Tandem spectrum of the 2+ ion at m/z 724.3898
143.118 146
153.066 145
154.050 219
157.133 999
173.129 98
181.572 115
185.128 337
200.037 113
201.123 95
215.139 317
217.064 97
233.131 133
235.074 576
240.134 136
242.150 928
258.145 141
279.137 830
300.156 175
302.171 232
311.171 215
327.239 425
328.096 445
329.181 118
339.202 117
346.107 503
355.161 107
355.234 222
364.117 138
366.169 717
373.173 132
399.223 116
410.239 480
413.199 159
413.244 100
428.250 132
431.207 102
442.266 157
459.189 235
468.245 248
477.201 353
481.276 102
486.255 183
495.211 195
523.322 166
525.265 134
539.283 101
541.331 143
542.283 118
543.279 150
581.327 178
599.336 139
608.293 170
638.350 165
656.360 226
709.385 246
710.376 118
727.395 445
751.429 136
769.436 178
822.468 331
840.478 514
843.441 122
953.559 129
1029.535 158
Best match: AIGLSVADLIESM[+15.9949]L (almost certain, 98%)
Modifications: oxidation on M13
Formula: C63H110N14O22S
Explained intensity: 65%
Cleavages seen: 10 of 13
Organism: Homo sapiens
Measured neutral mass: 1446.765 Da
Residues the ladder does not order: A1-I2, A7-D8, M13-L14
Peak identities: 157.13 is a2, 242.15 is b3, 279.14 is y2, 366.17 is y3, 235.07 is internal SM[+15.9949], 840.48 is b9, 346.11 is internal ESM[+15.9949]-H2O, 727.40 is b8, 327.24 is a4, 477.20 is y4-H2O, 185.13 is b2, 822.47 is b9-H2O, 215.14 is y2-CH4SO, 709.39 is b8-H2O, 302.17 is y3-CH4SO, 355.23 is b4, 495.21 is y4, 300.16 is internal ADL, 608.29 is y5, 523.32 is b6-H2O, 442.27 is b5, 541.33 is b6, 258.15 is internal GLS, 364.12 is internal ESM[+15.9949], 240.13 is internal GLS-H2O, 373.17 is internal SVAD, 953.56 is b10, 843.44 is y8-CH4SO, 399.22 is internal VADL, 173.13 is internal LS-CO, 217.06 is internal SM[+15.9949]-H2O, 201.12 is internal LS

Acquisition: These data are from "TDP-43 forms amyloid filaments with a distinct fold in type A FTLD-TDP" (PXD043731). Organism: Homo sapiens. The digest was prepared with chymotrypsin. Spectra from Orbitrap Eclipse, fragmentation method HCD.